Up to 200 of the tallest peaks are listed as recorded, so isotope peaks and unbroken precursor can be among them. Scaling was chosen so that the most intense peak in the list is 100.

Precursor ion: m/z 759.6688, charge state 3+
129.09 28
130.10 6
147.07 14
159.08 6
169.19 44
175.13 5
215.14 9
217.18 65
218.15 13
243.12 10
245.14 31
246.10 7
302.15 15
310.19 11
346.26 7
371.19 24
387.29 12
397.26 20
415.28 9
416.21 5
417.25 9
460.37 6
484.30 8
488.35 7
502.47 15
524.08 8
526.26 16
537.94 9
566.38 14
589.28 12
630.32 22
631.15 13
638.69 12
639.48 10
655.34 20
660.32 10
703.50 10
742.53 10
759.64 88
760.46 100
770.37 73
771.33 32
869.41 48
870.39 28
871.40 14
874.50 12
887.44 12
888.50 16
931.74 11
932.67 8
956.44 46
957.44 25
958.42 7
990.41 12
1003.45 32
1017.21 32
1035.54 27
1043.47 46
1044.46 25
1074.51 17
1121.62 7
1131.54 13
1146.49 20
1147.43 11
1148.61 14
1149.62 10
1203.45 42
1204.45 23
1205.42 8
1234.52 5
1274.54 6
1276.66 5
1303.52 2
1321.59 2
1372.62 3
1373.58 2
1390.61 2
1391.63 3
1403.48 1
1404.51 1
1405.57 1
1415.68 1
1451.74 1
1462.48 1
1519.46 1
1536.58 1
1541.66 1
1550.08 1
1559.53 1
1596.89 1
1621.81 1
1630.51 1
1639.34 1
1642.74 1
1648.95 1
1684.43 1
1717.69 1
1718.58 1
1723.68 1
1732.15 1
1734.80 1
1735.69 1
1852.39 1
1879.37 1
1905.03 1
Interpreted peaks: y1 +K 147.07 | y2 +Y 310.19 | y3 +S 397.26 | y4 +E 526.26 | y5 +E 655.34 | y6 +D 770.37 | y7 +V 869.41 | y8 +S 956.44 | y9 +S 1043.47 | y10 +C 1146.49 | y11 +G 1203.45 | y12 +A 1274.54 | y19++ 1017.21 | b2 +LM 245.14 | b3 +G 302.15 | b4 +I 415.28 | b6 +KS 630.32 | b8 +ED 874.50 | b9 +E 1003.45 | b9++ 502.47 | b10 +A 1074.51 | b10++ 537.94 | b11 +G 1131.54 | b11++ 566.38 | b12 +C 1234.52 | b13 +S 1321.59 | y1-H2O 129.09 | b13-H2O 1303.52 | b14-H2O 1390.61 | b14-NH3 1391.63 | a2 217.18 | a4 387.29 | y17++ or b18-H2O++ 931.74 | y6 isotope 771.33 | y7 isotope 870.39 | y8 isotope 957.44 | y9 isotope 1044.46 | y10 isotope 1147.43 | y11 isotope 1204.45
Candidate: LMGIKSEDEAGCSSVDEESYK (confidence 99%)
Chemical formula: C93H149N23O39S2
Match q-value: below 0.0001
Taxon: Mus musculus
Neutral mass: 2275.985 Da

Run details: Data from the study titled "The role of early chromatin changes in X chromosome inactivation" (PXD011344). The origin of the sample is Mus musculus. Sample details: strain: TX1072 female embryonic stem cell line or derived clone; material: embryonic stem cell nuclear extract; extract: anti-FLAG immunoprecipitation, on-bead digest. The protein sample was treated with trypsin for digestion. Mass spectrometer Orbitrap Fusion, fragmentation HCD. Fragment m/z values are accurate only to about 0.5.